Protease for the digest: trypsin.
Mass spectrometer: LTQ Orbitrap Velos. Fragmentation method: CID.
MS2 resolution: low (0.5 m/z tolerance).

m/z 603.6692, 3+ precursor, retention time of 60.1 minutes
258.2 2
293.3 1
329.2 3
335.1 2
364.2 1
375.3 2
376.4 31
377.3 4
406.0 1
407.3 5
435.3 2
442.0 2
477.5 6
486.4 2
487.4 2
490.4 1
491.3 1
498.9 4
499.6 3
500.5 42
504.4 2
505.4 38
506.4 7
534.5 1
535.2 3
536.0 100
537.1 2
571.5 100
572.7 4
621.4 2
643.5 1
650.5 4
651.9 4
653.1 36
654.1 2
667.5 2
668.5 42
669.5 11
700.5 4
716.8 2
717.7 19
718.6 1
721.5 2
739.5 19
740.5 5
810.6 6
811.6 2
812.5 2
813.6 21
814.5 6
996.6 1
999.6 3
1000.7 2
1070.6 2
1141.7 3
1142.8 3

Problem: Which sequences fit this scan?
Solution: [+229.1629]-AAEAAGLWAAYEK[+229.1629] (0.99)

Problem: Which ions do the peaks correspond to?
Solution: 376.4 y1; 377.3 y1 iso1; 407.3 b7++; 487.4 y2-H2O; 498.9 y6++; 500.5 b8++; 505.4 y2; 506.4 y2 iso1; 536.0 b9++; 571.5 b10++; 650.5 y3-H2O; 653.1 b11++; 668.5 y3; 669.5 y3 iso1; 700.5 b6; 717.7 b12++; 739.5 y4; 740.5 y4 iso1; 810.6 y5; 811.6 y5 iso1; 813.6 b7; 814.5 b7 iso1; 996.6 y6; 999.6 b8; 1000.7 b8 iso1; 1070.6 b9; 1141.7 b10; 1142.8 b10 iso1